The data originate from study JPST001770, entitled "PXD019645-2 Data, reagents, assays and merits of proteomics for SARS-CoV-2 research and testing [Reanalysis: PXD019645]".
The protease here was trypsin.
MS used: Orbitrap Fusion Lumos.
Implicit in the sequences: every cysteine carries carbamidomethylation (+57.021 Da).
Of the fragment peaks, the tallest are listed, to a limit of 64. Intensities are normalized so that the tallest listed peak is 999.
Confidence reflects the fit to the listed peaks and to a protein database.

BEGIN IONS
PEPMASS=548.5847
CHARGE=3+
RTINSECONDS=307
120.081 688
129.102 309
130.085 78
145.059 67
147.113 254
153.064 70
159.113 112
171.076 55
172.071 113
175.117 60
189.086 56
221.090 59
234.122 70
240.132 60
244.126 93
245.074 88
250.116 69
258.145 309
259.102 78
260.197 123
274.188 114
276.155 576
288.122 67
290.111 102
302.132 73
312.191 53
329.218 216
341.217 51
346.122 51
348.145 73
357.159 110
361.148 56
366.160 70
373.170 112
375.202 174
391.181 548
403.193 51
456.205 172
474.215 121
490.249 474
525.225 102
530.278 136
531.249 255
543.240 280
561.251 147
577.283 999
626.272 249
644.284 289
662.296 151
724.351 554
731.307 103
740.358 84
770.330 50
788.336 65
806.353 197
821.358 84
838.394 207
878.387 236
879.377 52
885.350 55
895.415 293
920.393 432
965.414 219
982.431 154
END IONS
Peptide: KDETSTSGNFSVDEK 99%
Modifications: none | Molecular formula: C67H106N18O30 | Calculated mass: 1642.7322 Da | Precursor error: +0.0 ppm | Explained intensity: 78% | Neutral mass: 1642.732 Da
Ions assigned:
imm(F)	120.081
y1-H2O	129.102
y1-NH3	130.085
internal-SG	145.059
y1	147.113
internal-TS-H2O	171.076
internal-GN	172.071
internal-TS	189.086
b2	244.126
internal-DE	245.074
y2-H2O	258.145
internal-SGN	259.102
y2	276.155
internal-SVD	302.132
internal-DET	346.122
b7-H2O++	366.160
b3	373.170
y3	391.181
b4-H2O	456.205
b4	474.215
y4	490.249
b10-H2O++	525.225
b5-H2O	543.240
b5	561.251
y5	577.283
b6-H2O	644.284
b6	662.296
y6	724.351
b7-H2O	731.307
b8-H2O	788.336
b8	806.353
y7-NH3	821.358
y7	838.394
y8-NH3	878.387
y8	895.415
b9	920.393
y9-NH3	965.414
y9	982.431